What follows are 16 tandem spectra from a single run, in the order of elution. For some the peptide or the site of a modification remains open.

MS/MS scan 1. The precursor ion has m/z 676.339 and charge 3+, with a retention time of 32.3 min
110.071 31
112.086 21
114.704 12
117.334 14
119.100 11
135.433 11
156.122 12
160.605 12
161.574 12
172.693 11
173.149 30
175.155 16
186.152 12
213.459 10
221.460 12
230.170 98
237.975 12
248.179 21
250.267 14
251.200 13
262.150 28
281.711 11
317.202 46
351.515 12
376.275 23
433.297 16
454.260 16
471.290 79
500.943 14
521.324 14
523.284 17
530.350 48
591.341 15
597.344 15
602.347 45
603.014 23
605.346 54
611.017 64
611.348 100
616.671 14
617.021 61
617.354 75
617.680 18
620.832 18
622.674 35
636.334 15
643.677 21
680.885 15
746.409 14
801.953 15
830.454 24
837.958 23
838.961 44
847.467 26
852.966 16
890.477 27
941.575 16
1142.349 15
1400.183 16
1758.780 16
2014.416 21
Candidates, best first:
#1 [TMT6plex]-SHS[Phospho]AGRT[Phospho]PGRTPGK[TMT6plex] [confident, 98%]
Assignments: y1 (376.28); y2 (433.30); y3 (530.35); y7 (941.58); y7(2+) (471.29); b1 (317.20); b2 (454.26); b3-H3PO4 (523.28); precursor-H3PO4(3+) (643.68); imm(H) (110.07); imm(R-NH3) (112.09); intact tag (230.17)

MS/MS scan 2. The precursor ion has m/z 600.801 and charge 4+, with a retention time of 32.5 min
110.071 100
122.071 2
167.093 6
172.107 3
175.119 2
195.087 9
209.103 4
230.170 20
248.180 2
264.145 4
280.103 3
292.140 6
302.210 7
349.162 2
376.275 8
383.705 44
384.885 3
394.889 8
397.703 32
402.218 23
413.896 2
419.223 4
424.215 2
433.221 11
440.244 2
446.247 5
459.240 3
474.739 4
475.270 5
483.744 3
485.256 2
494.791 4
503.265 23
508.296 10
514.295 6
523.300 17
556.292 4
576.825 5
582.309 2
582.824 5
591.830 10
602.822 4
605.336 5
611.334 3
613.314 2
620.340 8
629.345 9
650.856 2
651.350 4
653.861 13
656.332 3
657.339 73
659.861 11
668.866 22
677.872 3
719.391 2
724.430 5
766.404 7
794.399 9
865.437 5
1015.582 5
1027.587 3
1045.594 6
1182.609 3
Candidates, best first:
#1 [TMT6plex]-GDTPGHATPGHGGATSS[Phospho]ARK[TMT6plex] [possible, 50%]
#2 [TMT6plex]-GDTPGHATPGHGGATS[Phospho]SARK[TMT6plex] [unlikely, 25%]
#3 [TMT6plex]-GDTPGHATPGHGGAT[Phospho]SSARK[TMT6plex] [unlikely, 20%]
Positional isomers that this scan does not fully resolve.
Assignments (best match): y1 (376.28); y3(2+) (302.21); b2 (402.22); b3 (503.27); b5 (657.34); b6 (794.40); b6(2+) (397.70); b7 (865.44); b7(2+) (433.22); b8(2+) (483.74); y8-H3PO4(2+) (494.79); y9-H3PO4 (1045.59); y9-H3PO4(2+) (523.30); y10-H3PO4(2+) (591.83); y11-H3PO4(2+) (620.34); y12-H3PO4(2+) (668.87); y13-H3PO4(2+) (719.39); b3-H2O (485.26); b4-H2O (582.31); b7-H2O(2+) (424.22); b8-H2O(2+) (474.74); a3 (475.27); a5 (629.35); a6 (766.40); int. GH-CO (167.09); int. GH (195.09); int. HA (209.10); int. PGH (292.14); int. PGHG (349.16); imm(H) (110.07); intact tag (230.17)

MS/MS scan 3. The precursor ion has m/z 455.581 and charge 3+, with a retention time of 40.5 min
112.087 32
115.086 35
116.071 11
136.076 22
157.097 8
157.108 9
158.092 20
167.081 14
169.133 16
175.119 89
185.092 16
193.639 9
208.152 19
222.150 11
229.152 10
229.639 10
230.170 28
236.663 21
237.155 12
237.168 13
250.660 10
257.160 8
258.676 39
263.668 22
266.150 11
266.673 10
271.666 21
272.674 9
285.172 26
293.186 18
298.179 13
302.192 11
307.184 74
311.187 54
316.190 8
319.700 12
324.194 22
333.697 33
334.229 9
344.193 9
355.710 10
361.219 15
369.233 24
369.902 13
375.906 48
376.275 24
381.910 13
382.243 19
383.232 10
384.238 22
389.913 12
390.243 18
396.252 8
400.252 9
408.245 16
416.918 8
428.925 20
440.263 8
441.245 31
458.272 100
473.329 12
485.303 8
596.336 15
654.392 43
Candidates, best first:
#1 [TMT6plex]-RGTS[Phospho]PVPSVR [likely, 80%]
#2 [TMT6plex]-RGT[Phospho]SPVPSVR [unlikely, 20%]
Positional isomers that this scan does not fully resolve.
Assignments (best match): y1 (175.12); y3 (361.22); y4 (458.27); y4(2+) (229.64); y6 (654.39); b1(2+) (193.64); b2(2+) (222.15); b3(2+) (272.67); y1-H2O (157.11); y1-NH3 (158.09); y2-NH3 (257.16); y3-NH3 (344.19); y4-H2O (440.26); y4-NH3 (441.25); b3-H2O(2+) (263.67); b4-H3PO4(2+) (307.18); b5-H3PO4(2+) (355.71); int. VPSV (383.23); imm(R-NH3) (112.09); intact tag (230.17)

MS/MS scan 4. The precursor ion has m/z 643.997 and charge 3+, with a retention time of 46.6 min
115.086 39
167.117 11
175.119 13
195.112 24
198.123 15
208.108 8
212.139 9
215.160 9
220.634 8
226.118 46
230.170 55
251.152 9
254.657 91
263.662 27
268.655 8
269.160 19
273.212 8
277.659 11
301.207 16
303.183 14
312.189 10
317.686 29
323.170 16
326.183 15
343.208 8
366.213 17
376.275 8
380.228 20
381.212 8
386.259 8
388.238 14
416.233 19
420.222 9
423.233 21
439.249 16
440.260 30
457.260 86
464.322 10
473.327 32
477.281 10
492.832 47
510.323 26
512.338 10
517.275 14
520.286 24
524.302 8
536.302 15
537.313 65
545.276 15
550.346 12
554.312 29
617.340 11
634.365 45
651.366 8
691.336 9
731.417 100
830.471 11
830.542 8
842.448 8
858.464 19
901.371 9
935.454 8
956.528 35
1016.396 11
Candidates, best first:
#1 [TMT6plex]-ASS[Phospho]PPPQPQPPPPPAR [confident, 98%]
Assignments: y1 (175.12); y3 (343.21); y4 (440.26); y4(2+) (220.63); y5 (537.31); y5(2+) (269.16); y6 (634.37); y6(2+) (317.69); y7 (731.42); y7(2+) (366.21); y9 (956.53); b1 (301.21); b2 (388.24); y3-NH3 (326.18); y4-NH3 (423.23); y5-NH3 (520.29); y6-NH3 (617.34); y8-NH3 (842.45); b3-H3PO4 (457.26); b4-H3PO4 (554.31); b5-H3PO4 (651.37); a1 (273.21); int. PP-CO (167.12); int. PP (195.11); int. PQ-CO (198.12); int. PQ (226.12); int. PPQ (323.17); int. PPPQ (420.22); int. PPPQP (517.28); intact tag (230.17)

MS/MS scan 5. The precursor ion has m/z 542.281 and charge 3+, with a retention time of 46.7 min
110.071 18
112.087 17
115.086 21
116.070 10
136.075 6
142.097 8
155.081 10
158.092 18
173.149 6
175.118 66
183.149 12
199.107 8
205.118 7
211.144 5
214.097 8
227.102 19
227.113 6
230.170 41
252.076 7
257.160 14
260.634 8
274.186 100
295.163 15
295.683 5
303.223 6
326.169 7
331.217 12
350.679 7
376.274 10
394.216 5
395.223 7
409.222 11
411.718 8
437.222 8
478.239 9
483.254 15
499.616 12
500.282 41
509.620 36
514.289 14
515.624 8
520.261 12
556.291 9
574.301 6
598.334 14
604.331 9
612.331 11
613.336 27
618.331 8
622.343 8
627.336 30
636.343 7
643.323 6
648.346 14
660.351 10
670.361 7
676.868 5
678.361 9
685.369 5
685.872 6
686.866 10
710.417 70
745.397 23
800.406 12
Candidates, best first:
#1 [TMT6plex]-TS[Phospho]SSSRPLPEVR [possible, 45%]
#2 [TMT6plex]-TSS[Phospho]SSRPLPEVR [unlikely, 20%]
#3 [TMT6plex]-TSSS[Phospho]SRPLPEVR [unlikely, 15%]
#4 [TMT6plex]-TSSSS[Phospho]RPLPEVR [unlikely, 10%]
Positional isomers that this scan does not fully resolve.
Assignments (best match): y1 (175.12); y2 (274.19); y4 (500.28); y6 (710.42); b1 (331.22); y1-NH3 (158.09); y2-NH3 (257.16); y4-NH3 (483.25); b4-H3PO4 (574.30); b6-H3PO4(2+) (409.22); b8-H3PO4(2+) (514.29); b10-H3PO4(2+) (627.34); b11-H3PO4(2+) (676.87); a1 (303.22); precursor-H3PO4(3+) (509.62); int. PL-CO (183.15); int. PE-CO (199.11); int. PL (211.14); int. PE (227.10); int. PEV (326.17); imm(R-NH3) (112.09); intact tag (230.17)

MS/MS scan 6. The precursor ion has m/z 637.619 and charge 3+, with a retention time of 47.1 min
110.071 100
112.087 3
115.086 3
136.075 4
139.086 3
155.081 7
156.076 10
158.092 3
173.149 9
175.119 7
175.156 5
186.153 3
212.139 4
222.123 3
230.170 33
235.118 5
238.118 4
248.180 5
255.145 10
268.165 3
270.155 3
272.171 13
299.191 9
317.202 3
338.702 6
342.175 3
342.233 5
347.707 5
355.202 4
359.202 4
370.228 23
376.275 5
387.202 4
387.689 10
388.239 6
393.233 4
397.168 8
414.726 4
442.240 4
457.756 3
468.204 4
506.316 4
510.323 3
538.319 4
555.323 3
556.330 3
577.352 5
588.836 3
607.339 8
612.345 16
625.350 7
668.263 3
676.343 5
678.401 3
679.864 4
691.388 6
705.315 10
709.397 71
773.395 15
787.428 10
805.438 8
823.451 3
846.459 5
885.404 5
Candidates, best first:
#1 [TMT6plex]-SAPAS[Phospho]PT[Phospho]HPGLM[Oxidation]SPR [likely, 70%]
#2 [TMT6plex]-S[Phospho]APASPT[Phospho]HPGLM[Oxidation]SPR [unlikely, 25%]
Positional isomers that this scan does not fully resolve.
Assignments (best match): y1 (175.12); y2 (272.17); y3 (359.20); y6 (676.34); y7 (773.40); y7(2+) (387.20); b1 (317.20); b2 (388.24); b4 (556.33); y1-NH3 (158.09); y2-NH3 (255.15); y3-NH3 (342.18); y4-CH4SO (442.24); y5-CH4SO (555.32); y6-CH4SO (612.35); y7-CH4SO (709.40); y7-CH4SO(2+) (355.20); y8-CH4SO (846.46); b2-H2O (370.23); b4-H2O (538.32); b5-H3PO4 (625.35); b5-H2O (705.32); int. PGL (268.17); imm(H) (110.07); imm(R-NH3) (112.09); intact tag (230.17)

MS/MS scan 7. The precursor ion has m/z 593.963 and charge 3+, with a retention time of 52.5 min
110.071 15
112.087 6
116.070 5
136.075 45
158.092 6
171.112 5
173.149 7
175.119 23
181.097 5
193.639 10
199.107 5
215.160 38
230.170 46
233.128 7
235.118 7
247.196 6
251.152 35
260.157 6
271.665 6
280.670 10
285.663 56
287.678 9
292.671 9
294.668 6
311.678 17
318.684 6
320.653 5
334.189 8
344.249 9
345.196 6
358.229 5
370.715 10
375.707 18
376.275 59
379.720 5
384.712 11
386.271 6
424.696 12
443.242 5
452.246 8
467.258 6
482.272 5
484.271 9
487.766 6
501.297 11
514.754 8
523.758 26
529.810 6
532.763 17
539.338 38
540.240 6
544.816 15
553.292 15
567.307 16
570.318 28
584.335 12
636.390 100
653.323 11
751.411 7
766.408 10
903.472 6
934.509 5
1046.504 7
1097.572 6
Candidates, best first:
#1 [TMT6plex]-RDS[Phospho]PTYDPYK[TMT6plex] [confident, 99%]
Assignments: y1 (376.28); y2 (539.34); y3 (636.39); y4 (751.41); b1 (386.27); b1(2+) (193.64); b2 (501.30); b2(2+) (251.15); b2-NH3 (484.27); b3-H3PO4 (570.32); b3-H3PO4(2+) (285.66); b4-H3PO4(2+) (334.19); b5-H3PO4(2+) (384.71); b5-H2O(2+) (424.70); b7-H3PO4 (1046.50); b7-H3PO4(2+) (523.76); int. PT-CO (171.11); int. PT-H2O (181.10); int. PT (199.11); imm(R-NH3) (112.09); imm(Y) (136.08); intact tag (230.17)

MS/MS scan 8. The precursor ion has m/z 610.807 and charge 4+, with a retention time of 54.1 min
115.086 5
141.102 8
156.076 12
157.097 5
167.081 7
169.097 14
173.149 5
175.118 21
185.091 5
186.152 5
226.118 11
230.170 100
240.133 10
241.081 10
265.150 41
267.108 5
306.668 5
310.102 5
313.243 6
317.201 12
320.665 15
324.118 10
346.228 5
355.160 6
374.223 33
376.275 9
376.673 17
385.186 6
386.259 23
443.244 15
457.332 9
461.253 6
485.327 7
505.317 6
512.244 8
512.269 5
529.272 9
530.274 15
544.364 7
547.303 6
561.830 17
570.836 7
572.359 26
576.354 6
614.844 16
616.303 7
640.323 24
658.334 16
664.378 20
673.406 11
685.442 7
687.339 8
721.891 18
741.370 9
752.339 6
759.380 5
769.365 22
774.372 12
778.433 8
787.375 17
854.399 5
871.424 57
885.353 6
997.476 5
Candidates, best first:
#1 [TMT6plex]-SGSS[Phospho]QELDVK[TMT6plex]PSASPQER [probable, 85%]
#2 [TMT6plex]-SGS[Phospho]SQELDVK[TMT6plex]PSASPQER [unlikely, 15%]
Positional isomers that this scan does not fully resolve.
Assignments (best match): y1 (175.12); y4 (529.27); y5 (616.30); y6 (687.34); y7 (774.37); y8 (871.42); y9(2+) (614.84); y10(2+) (664.38); y11(2+) (721.89); y12(2+) (778.43); b1 (317.20); b2 (374.22); b3 (461.25); b6 (885.35); y4-NH3 (512.24); y8-NH3 (854.40); b3-H2O (443.24); b4-H3PO4 (530.27); b5-H3PO4 (658.33); b6-H3PO4 (787.38); a2 (346.23); int. PQE (355.16); int. DVK[TMT6plex] (572.36); int. LDVK[TMT6plex] (685.44); intact tag (230.17)

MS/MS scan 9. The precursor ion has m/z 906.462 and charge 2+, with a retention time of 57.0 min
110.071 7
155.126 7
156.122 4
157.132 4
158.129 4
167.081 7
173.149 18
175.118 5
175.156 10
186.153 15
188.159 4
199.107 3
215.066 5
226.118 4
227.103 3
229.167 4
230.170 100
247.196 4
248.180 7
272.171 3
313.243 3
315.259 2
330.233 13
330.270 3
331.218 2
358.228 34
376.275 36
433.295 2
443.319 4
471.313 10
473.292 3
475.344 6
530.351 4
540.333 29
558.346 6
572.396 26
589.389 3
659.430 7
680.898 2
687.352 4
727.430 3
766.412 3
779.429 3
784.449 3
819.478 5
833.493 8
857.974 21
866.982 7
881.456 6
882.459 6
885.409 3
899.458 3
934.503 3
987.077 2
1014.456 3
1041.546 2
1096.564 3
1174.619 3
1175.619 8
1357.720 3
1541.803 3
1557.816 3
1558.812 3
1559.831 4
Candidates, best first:
#1 [TMT6plex]-QLS[Phospho]PEDSSSPVK[TMT6plex] [probable, 95%]
Assignments: y1 (376.28); y2 (475.34); y3 (572.40); y4 (659.43); y6 (833.49); y9 (1174.62); b1 (358.23); b2 (471.31); b3-H3PO4 (540.33); b6-H3PO4 (881.46); a1 (330.23); a2 (443.32); intact tag (230.17)

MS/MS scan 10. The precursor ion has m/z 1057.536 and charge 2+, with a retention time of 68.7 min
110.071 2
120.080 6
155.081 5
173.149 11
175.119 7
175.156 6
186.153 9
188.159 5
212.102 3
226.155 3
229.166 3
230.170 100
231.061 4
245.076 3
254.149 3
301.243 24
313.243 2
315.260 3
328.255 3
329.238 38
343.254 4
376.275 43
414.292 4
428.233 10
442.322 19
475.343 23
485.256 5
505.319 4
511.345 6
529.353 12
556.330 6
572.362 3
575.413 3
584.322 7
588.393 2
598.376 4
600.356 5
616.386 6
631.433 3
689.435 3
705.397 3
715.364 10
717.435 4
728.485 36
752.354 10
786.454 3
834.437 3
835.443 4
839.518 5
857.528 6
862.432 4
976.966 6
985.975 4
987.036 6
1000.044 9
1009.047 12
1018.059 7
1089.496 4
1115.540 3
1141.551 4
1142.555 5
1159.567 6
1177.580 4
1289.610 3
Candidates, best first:
#1 [TMT6plex]-VLSSTS[Phospho]EEDEPGVVK[TMT6plex] [probable, 90%]
#2 [TMT6plex]-VLSST[Phospho]SEEDEPGVVK[TMT6plex] [unlikely, 10%]
Positional isomers that this scan does not fully resolve.
Assignments (best match): y1 (376.28); y2 (475.34); y4 (631.43); y5 (728.49); y6 (857.53); b1 (329.24); b2 (442.32); b3 (529.35); b4 (616.39); b5 (717.44); y6-H2O (839.52); b3-H2O (511.35); b4-H2O (598.38); b6-H3PO4 (786.45); b9-H3PO4 (1159.57); a1 (301.24); a4 (588.39); a5 (689.44); int. PG (155.08); int. ED (245.08); int. PGV (254.15); intact tag (230.17)

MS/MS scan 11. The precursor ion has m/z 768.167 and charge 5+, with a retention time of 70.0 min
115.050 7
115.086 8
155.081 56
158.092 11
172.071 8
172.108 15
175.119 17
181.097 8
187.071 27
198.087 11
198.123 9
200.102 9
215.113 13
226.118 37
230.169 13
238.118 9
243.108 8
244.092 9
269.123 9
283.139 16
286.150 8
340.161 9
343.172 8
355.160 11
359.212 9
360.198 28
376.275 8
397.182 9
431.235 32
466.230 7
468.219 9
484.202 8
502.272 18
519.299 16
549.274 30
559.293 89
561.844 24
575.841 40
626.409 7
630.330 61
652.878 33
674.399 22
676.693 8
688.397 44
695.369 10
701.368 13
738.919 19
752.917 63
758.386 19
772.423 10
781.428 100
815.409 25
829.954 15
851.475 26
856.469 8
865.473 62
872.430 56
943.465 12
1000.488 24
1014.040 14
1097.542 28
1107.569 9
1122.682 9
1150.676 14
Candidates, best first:
#1 [TMT6plex]-ESPRPLQLPGAEGPAIS[Phospho]DGEEGGGEPGAGGGAAGAAGAGR [confident, 99%]
Assignments: y1 (175.12); y4 (360.20); y5 (431.24); y6 (502.27); y7 (559.29); y8 (630.33); y9 (701.37); y10 (758.39); y11 (815.41); y12 (872.43); y13 (943.47); y14 (1000.49); y15 (1097.54); y15(2+) (549.27); b1 (359.21); b7(2+) (519.30); b8 (1150.68); b8(2+) (575.84); b10(2+) (652.88); b11(2+) (688.40); b12(2+) (752.92); b13(2+) (781.43); b14(2+) (829.95); b15(2+) (865.47); y1-NH3 (158.09); y2-NH3 (215.11); y3-NH3 (286.15); y4-NH3 (343.17); b13-H2O(2+) (772.42); b15-H2O(2+) (856.47); b18-H3PO4(2+) (1014.04); a8 (1122.68); int. GG (115.05); int. PG (155.08); int. GGG (172.07); int. EG (187.07); int. GAA (200.10); int. PGA (226.12); int. GAGG (243.11); int. EGG (244.09); int. PGAG (283.14); int. PGAGG (340.16); int. PGAE (355.16); int. PGAGGG (397.18); intact tag (230.17)

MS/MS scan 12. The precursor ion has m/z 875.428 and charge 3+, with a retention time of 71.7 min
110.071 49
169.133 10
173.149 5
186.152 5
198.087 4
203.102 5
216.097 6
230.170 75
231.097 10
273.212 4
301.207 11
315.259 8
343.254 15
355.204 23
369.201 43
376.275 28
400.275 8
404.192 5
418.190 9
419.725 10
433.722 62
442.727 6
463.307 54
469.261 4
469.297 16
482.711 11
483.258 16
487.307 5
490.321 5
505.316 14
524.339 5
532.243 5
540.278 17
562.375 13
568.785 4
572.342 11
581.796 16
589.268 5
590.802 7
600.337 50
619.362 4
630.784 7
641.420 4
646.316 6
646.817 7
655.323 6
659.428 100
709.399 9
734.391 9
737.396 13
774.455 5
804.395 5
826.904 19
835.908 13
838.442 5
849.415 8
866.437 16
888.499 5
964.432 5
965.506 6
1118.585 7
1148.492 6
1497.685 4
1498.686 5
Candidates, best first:
#1 [TMT6plex]-AVS[Phospho]MHEVNTEVTENDPVSK[TMT6plex] [confident, 99%]
Assignments: y1 (376.28); y2 (463.31); y3 (562.38); y4 (659.43); y5 (774.46); y6 (888.50); y8 (1118.59); b1 (301.21); b2 (400.28); b5(2+) (418.19); b6(2+) (482.71); b7(2+) (532.24); b8(2+) (589.27); y4-H2O (641.42); b3-H3PO4 (469.30); b4-H3PO4 (600.34); b5-H3PO4 (737.40); b5-H3PO4(2+) (369.20); b6-H3PO4 (866.44); b6-H3PO4(2+) (433.72); b7-H3PO4 (965.51); b7-H3PO4(2+) (483.26); b8-H3PO4(2+) (540.28); b9-H3PO4(2+) (590.80); b9-H2O(2+) (630.78); b10-H3PO4(2+) (655.32); a1 (273.21); int. NT-H2O (198.09); int. TE-CO (203.10); int. NT (216.10); int. TE (231.10); imm(H) (110.07); intact tag (230.17)

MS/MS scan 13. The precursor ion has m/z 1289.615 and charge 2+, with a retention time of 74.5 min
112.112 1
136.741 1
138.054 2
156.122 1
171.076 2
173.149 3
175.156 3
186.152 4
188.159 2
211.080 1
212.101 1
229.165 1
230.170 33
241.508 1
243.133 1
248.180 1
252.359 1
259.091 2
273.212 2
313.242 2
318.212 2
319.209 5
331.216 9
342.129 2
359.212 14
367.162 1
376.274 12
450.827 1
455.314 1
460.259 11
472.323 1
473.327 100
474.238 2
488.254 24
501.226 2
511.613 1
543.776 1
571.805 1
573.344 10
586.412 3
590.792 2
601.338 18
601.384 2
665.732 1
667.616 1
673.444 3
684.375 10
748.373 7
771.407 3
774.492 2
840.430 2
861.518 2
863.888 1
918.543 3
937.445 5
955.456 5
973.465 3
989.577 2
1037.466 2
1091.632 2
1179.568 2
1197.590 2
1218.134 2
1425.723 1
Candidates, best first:
#1 [TMT6plex]-EELM[Oxidation]SSDLEET[Phospho]AGSTSIPK[TMT6plex] [probable, 90%]
#2 [TMT6plex]-EELM[Oxidation]SS[Phospho]DLEETAGSTSIPK[TMT6plex] [unlikely, 5%]
Positional isomers that this scan does not fully resolve.
Assignments (best match): y1 (376.27); y2 (473.33); y3 (586.41); y4 (673.44); y5 (774.49); y6 (861.52); y7 (918.54); y8 (989.58); b1 (359.21); b2 (488.25); b3 (601.34); b4 (748.37); b7 (1037.47); y2-H2O (455.31); b4-CH4SO (684.38); b5-CH4SO (771.41); b7-CH4SO (973.47); a1 (331.22); a2 (460.26); a3 (573.34); int. EL (243.13); int. EE (259.09); intact tag (230.17)

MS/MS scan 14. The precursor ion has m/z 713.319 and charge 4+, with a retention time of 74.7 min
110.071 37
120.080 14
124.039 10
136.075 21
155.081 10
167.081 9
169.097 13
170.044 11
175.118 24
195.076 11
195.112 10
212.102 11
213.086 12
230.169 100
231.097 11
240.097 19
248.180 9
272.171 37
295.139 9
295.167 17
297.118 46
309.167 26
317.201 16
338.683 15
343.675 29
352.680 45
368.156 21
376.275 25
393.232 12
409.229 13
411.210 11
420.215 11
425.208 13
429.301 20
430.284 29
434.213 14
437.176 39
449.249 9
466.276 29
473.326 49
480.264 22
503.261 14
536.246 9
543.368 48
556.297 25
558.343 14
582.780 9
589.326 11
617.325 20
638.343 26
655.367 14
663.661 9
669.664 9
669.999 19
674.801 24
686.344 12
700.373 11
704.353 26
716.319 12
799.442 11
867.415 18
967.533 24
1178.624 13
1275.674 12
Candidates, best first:
#1 [TMT6plex]-YSHSYLS[Phospho]DSDTEAK[TMT6plex]LTET[Phospho]NA [possible, 40%]
#2 [TMT6plex]-YSHSYLS[Phospho]DSDTEAK[TMT6plex]LT[Phospho]ETNA [unlikely, 15%]
#3 [TMT6plex]-YSHSYLS[Phospho]DS[Phospho]DTEAK[TMT6plex]LTETNA [unlikely, 10%]
#4 [TMT6plex]-YSHSYLS[Phospho]DSDT[Phospho]EAK[TMT6plex]LTETNA [unlikely, 10%]
Positional isomers that this scan does not fully resolve.
Assignments (best match): b1 (393.23); b2 (480.26); b3 (617.33); b3(2+) (309.17); b4 (704.35); b4(2+) (352.68); b5 (867.42); b5(2+) (434.21); b4-H2O (686.34); b4-H2O(2+) (343.68); b5-H2O(2+) (425.21); b8-H3PO4(2+) (582.78); a3 (589.33); int. EAK[TMT6plex] (558.34); imm(H) (110.07); imm(Y) (136.08); intact tag (230.17)

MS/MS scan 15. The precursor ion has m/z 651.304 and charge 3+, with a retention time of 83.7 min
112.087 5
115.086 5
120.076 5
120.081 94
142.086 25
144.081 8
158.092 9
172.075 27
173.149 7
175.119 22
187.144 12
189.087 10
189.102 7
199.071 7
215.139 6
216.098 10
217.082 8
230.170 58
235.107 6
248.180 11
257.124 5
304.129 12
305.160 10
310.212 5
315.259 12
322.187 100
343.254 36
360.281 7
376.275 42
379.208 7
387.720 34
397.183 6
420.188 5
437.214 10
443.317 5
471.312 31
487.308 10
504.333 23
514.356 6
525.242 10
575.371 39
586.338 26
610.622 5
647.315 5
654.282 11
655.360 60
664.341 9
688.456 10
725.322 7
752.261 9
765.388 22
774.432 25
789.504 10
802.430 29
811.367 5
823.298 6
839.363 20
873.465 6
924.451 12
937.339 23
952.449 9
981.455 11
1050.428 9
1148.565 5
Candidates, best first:
#1 [TMT6plex]-LQDS[Phospho]FASETNLDFR [confident, 98%]
Assignments: y1 (175.12); y2 (322.19); y3 (437.21); y5 (664.34); y6 (765.39); y8 (981.46); b1 (343.25); b2 (471.31); b3 (586.34); y1-NH3 (158.09); y2-NH3 (305.16); y3-NH3 (420.19); y5-NH3 (647.32); b4-H3PO4 (655.36); b5-H3PO4 (802.43); b6-H3PO4 (873.47); a1 (315.26); a2 (443.32); int. SE-CO (189.09); int. SE-H2O (199.07); int. TN (216.10); int. SE (217.08); imm(R-NH3) (112.09); imm(F) (120.08); intact tag (230.17)

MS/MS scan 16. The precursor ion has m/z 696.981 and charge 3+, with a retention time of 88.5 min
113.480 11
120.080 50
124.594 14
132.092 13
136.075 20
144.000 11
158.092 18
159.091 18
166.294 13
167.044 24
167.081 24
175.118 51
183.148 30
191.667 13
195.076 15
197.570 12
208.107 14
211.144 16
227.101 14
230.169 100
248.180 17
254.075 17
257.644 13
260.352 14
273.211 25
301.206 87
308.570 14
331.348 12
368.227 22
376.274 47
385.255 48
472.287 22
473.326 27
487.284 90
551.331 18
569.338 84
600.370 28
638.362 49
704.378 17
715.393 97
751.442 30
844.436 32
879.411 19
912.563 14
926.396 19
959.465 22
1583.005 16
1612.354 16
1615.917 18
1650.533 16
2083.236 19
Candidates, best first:
#1 [TMT6plex]-AWLDEDS[Phospho]NLS[Phospho]PSPLR [confident, 99%]
Assignments: y1 (175.12); y3 (385.26); y4 (472.29); y5 (569.34); b1 (301.21); b2 (487.28); b3 (600.37); b4 (715.39); b5 (844.44); b6 (959.47); y1-NH3 (158.09); y3-NH3 (368.23); y5-H2O (551.33); y6-H3PO4 (638.36); y7-H3PO4 (751.44); a1 (273.21); int. PL-CO (183.15); int. PL (211.14); imm(W) (159.09); intact tag (230.17)

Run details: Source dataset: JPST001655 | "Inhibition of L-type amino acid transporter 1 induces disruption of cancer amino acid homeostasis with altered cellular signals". The sample comes from Homo sapiens. Phosphoproteomics of three human biliary tract cancer cell lines treated briefly with the LAT1 inhibitor JPH203 versus untreated controls. Cells were treated for 15 or 30 minutes to find immediate phosphorylation signaling changes. Conditions of this sample: material: biliary tract cancer cells; strain: KKU-100; time: 15 min; extract: Fe(III)-IMAC phosphopeptide enrichment. Digested with trypsin. Measured on Q Exactive.